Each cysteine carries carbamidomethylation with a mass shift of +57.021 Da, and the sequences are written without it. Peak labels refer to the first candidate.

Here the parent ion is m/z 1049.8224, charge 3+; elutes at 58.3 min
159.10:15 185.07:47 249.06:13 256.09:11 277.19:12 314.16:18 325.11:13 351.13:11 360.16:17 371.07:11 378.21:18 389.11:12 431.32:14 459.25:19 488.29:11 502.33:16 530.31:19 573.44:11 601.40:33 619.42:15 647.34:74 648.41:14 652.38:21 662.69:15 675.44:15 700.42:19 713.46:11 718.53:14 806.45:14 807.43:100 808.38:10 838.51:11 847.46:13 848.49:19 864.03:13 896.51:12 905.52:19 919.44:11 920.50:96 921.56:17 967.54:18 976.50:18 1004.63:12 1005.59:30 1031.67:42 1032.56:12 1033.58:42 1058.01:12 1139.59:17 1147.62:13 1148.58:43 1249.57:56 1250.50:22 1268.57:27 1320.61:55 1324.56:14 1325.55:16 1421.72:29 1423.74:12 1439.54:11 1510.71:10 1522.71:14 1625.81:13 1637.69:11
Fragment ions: y1 +R(+10) = 185.07, y2 +A = 256.09, y5 +PMY = 647.34, y6 +C = 807.43, y7 +I = 920.50, y8 +I = 1033.58, y9 +D = 1148.58, y10 +T = 1249.57, y11 +A = 1320.61, y12 +T = 1421.72, y13 +T = 1522.71, y14 +D = 1637.69, y26++ = 1423.74, b6 = 652.38, b8 +PV = 848.49, b9 +Q = 976.50, b10 +Y = 1139.59, b11 +E = 1268.57, b12 +G = 1325.55, b15 +GGA = 1510.71, b16 +D = 1625.81, b17++ +T = 864.03, b21++ = 1058.01, b18-H2O++ = 905.52, a2 = 159.10, y5 isotope = 648.41, y6 isotope = 808.38, y7 isotope = 921.56, y10 isotope = 1250.50
Peptide call: SVDPSR(+10)PVQYEGGGADTTATDIICPMYAR(+10) 99%
PTMs: a heavy SILAC label on R6 and a heavy SILAC label on R29 | Error: -3.1 ppm | Bonds covered: 19 of 28 | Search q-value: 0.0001 | Protein's organism: Escherichia coli | Order not fixed by the main ion series: S1-D3, P4-R6, P7-V8, G13-A15, P25-Y27

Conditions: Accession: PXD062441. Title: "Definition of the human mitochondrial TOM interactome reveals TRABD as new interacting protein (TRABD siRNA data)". The biological source of the sample is Homo sapiens. Sample conditions: strain: HEK293 Flp-In T-REx; material: whole cell lysate; medium: SILAC DMEM high glucose with 10% dialyzed FBS; time: 72 h after siRNA transfection; silac mix: TRABD siRNA versus non-targeting siRNA. Cleaved with trypsin. Fragmentation by HCD; spectra measured on Orbitrap Ascend. Expect fragment mass errors of up to 0.5 m/z.